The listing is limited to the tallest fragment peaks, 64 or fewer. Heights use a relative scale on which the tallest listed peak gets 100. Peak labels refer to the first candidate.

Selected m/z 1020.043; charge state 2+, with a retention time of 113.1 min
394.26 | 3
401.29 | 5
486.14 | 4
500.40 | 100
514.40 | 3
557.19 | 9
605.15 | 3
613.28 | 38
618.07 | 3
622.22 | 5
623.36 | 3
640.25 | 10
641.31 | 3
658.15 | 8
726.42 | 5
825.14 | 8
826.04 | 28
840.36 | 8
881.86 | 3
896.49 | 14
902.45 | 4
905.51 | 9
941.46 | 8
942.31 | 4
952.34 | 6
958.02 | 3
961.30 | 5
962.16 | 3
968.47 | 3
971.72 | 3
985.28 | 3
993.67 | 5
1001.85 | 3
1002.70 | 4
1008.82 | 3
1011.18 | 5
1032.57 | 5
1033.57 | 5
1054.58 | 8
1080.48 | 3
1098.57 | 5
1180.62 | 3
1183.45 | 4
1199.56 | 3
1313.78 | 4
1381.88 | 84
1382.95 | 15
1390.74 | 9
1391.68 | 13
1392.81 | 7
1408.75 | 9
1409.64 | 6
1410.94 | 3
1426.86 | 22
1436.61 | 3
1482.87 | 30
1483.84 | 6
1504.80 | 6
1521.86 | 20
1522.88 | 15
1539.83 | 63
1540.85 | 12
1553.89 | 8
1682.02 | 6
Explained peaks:
* 500.40 = y4
* 613.28 = y5 +L
* 726.42 = y6 +L
* 840.36 = y7 +N
* 941.46 = y8 +T
* 1054.58 = y9 +L
* 1381.88 = y12 +PTE
* 1482.87 = y13 +T
* 1553.89 = y14 +A
* 1682.02 = y15 +Q
* 905.51 = y16^2 +Q
* 486.14 = b4
* 557.19 = b5 +A
* 658.15 = b6 +T
* 985.28 = b9 +PTE
* 1098.57 = b10 +L
* 1199.56 = b11 +T
* 1313.78 = b12 +N
* 1426.86 = b13 +L
* 1539.83 = b14 +L
* 896.49 = y16-H2O^2
* 640.25 = b6-H2O
* 968.47 = b9-NH3
* 1080.48 = b10-H2O
* 1408.75 = b13-H2O
* 1521.86 = b14-H2O
* 1011.18 = parent-H2O^2
* 942.31 = y8 M+1
* 1382.95 = y12 M+1
* 1483.84 = y13 M+1
* 1522.88 = b14-H2O M+1
* 1540.85 = b14 M+1
Putative peptide: TQQQATPTELTNLLPERV
Chance of being right: 99%
Mods: none
Cleavages seen: 11 of 17
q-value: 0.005
Taxon: Paratrimastix pyriformis

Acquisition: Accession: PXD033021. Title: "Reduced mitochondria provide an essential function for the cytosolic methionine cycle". organism=Paratrimastix pyriformis. Conditions of this sample: material: cells; tmt channels: differential centrifugation subcellular fractions (LOPIT). Cleavage enzyme: trypsin. MS/MS on Orbitrap Fusion, fragmentation by CID. Low-resolution MS/MS; allow 0.5 m/z on fragment masses.